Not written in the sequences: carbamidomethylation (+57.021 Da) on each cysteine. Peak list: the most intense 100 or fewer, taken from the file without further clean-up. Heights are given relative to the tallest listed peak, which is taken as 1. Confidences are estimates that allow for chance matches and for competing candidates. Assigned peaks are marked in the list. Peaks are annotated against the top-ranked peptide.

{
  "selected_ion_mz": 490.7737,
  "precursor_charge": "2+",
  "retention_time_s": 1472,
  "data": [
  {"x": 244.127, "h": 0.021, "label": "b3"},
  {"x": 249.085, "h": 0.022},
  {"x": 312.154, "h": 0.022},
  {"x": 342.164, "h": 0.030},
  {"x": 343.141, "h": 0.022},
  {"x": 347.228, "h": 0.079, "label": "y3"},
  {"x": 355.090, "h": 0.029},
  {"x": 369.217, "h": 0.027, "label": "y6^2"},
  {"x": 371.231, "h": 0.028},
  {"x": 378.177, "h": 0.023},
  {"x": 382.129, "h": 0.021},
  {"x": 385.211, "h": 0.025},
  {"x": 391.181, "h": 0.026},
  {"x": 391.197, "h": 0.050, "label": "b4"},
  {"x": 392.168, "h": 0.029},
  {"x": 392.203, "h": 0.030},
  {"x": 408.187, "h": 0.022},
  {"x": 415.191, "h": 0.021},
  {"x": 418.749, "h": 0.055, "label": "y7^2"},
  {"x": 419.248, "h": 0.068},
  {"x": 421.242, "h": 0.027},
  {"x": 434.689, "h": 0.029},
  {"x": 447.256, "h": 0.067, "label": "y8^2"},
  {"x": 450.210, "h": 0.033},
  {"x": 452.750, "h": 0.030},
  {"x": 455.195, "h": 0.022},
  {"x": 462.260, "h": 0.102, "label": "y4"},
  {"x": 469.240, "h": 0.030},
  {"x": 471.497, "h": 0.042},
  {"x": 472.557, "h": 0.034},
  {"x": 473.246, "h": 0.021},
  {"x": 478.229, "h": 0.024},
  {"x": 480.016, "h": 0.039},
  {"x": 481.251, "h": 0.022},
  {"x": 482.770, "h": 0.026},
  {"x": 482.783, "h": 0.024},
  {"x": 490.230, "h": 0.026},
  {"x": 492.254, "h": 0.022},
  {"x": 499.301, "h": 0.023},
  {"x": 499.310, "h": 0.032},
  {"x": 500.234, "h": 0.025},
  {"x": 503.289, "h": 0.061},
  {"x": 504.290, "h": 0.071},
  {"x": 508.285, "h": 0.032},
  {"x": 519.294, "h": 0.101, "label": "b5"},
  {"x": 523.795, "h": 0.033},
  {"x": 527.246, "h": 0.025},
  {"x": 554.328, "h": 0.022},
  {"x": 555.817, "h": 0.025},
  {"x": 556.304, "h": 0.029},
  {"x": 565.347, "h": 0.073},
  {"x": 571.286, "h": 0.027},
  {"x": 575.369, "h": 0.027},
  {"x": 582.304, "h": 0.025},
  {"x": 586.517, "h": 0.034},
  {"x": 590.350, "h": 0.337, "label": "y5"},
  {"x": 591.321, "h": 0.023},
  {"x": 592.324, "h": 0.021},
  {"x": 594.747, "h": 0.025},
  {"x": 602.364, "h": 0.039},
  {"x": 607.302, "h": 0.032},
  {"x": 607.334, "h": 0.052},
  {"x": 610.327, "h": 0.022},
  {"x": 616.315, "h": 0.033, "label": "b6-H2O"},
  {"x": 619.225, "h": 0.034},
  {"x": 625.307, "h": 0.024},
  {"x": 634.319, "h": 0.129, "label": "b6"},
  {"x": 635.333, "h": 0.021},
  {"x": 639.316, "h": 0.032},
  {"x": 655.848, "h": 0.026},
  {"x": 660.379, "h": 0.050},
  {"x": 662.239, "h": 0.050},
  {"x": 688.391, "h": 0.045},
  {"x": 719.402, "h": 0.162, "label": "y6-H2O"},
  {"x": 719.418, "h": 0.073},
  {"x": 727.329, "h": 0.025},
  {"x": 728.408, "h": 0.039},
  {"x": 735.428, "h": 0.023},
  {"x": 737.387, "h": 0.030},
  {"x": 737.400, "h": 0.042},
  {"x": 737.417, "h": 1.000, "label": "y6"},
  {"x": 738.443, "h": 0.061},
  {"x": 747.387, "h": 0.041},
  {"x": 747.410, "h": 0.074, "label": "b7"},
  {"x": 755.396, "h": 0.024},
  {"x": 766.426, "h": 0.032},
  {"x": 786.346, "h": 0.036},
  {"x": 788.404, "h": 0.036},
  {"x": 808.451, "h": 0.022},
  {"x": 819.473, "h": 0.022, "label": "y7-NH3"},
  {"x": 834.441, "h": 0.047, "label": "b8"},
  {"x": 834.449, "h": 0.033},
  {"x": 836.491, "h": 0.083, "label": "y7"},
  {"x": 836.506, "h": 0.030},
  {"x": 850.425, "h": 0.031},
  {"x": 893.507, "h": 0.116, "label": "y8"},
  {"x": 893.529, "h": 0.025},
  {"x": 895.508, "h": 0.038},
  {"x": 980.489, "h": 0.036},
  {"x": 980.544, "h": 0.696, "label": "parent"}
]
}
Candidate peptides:
* SGVFKDLSK (99%)
PTMs: none
Chemical formula: C44H73N11O14
Precursor mass error: -1.0 ppm
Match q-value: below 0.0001
Organism: Chryseobacterium nematophagum
Neutral mass: 979.533 Da
Order taken from the database: none

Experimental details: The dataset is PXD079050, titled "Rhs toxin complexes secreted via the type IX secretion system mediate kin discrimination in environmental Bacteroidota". The sample was sourced from Chryseobacterium nematophagum. The sample: material: culture supernatant (secreted proteins); genotype: wild type; time: overnight culture; extract: TCA precipitation. The protease here was trypsin. What were the spectra measured on? timsTOF HT.